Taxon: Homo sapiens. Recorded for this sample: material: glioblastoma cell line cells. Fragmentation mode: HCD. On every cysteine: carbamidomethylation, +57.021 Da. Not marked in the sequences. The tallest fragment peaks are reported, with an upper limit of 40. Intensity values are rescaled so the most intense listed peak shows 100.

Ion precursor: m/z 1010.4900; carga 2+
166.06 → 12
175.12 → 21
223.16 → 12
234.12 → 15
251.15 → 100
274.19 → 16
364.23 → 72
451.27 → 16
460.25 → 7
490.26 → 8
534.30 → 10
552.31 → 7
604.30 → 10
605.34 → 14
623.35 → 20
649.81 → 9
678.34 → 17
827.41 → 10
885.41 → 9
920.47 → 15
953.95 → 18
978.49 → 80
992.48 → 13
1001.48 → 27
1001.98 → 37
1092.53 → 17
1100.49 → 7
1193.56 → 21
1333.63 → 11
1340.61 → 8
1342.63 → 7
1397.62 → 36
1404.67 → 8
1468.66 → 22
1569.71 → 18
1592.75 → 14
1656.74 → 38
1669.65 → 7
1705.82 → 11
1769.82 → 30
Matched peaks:
y1	175.12
y2	274.19
y4	490.26
y6	678.34
y8	920.47
y11	1193.56
y12	1340.61
y13	1397.62
y14	1468.66
y15	1569.71
y16	1656.74
y17	1769.82
y18 2+	953.95
b2	251.15
b3	364.23
b4	451.27
b5	552.31
b6	623.35
b8	827.41
b13	1342.63
y14-CH4SO	1404.67
y17-CH4SO	1705.82
b5-H2O	534.30
b6-H2O	605.34
a2	223.16
precursor-CH4SO 2+	978.49
precursor-H2O 2+	1001.48
precursor-NH3 2+	1001.98
Interpretation: LHLSTAGM(+15.99)TGDELSTSEVR
Estimated confidence: 0.99
Mods: oxidation on M8
Monoisotopic mass: 2018.9579 Da
From protein: Protein AHNAK2 (AHNAK2, Q8IVF2)
Position in protein: 5280-5298
Protein's organism: Homo sapiens